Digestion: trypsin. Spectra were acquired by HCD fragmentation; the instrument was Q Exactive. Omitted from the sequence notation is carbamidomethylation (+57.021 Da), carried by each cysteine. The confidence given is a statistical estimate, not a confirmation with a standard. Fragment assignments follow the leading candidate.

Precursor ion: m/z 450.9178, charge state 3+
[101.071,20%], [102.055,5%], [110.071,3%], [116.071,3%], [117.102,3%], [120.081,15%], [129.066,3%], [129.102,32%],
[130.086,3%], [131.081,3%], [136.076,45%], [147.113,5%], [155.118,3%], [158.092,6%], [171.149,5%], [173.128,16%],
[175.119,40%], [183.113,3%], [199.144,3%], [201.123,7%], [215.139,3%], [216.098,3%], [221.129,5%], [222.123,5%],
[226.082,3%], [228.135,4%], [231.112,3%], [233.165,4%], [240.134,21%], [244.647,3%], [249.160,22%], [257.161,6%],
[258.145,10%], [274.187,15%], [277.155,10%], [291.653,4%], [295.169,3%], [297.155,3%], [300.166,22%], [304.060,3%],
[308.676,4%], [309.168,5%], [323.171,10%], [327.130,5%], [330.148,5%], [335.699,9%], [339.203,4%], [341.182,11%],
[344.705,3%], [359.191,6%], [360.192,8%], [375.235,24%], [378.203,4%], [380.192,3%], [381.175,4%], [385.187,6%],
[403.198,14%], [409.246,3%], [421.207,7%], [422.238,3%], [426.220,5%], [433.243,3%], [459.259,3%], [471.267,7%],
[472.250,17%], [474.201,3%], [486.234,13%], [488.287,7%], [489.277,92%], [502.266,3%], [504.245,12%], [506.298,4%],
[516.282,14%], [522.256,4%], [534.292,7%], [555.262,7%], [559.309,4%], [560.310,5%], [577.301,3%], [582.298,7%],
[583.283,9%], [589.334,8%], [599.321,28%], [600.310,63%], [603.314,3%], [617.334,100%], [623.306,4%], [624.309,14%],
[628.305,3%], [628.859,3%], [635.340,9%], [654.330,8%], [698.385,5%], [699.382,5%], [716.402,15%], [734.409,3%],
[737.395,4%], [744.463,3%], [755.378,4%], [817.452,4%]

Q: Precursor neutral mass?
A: Using (m/z − 1.00728) × 3, the mass is 1349.732 Da.

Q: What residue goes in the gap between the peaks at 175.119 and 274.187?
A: The separation is 99.068, consistent with valine (V) at residue mass 99.068.

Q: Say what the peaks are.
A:
m/z 175.119: y1
m/z 274.187: y2
m/z 375.235: y3
m/z 489.277: y4
m/z 617.334: y5
m/z 309.168: y5++
m/z 716.402: y6
m/z 817.452: y7
m/z 258.145: b2
m/z 421.207: b3
m/z 534.292: b4
m/z 635.340: b5
m/z 734.409: b6
m/z 158.092: y1-NH3
m/z 257.161: y2-NH3
m/z 471.267: y4-H2O
m/z 472.250: y4-NH3
m/z 599.321: y5-H2O
m/z 600.310: y5-NH3
m/z 300.166: y5-H2O++
m/z 699.382: y6-NH3
m/z 240.134: b2-H2O
m/z 403.198: b3-H2O
m/z 516.282: b4-H2O
m/z 359.191: b6-NH3++
m/z 102.055: a1
m/z 506.298: a4
m/z 173.128: int TV-CO
m/z 183.113: int TV-H2O
m/z 201.123: int TV
m/z 215.139: int LT
m/z 216.098: int NT
m/z 228.135: int VQ
m/z 249.160: int YL-CO
m/z 277.155: int YL
m/z 360.192: int YLT-H2O
m/z 378.203: int YLT
m/z 101.071: Imm-Q
m/z 136.076: Imm-Y

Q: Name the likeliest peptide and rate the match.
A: EKYLTVQNTVR (prob. 0.99)

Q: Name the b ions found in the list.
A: b2, b3, b4, b5 and b6.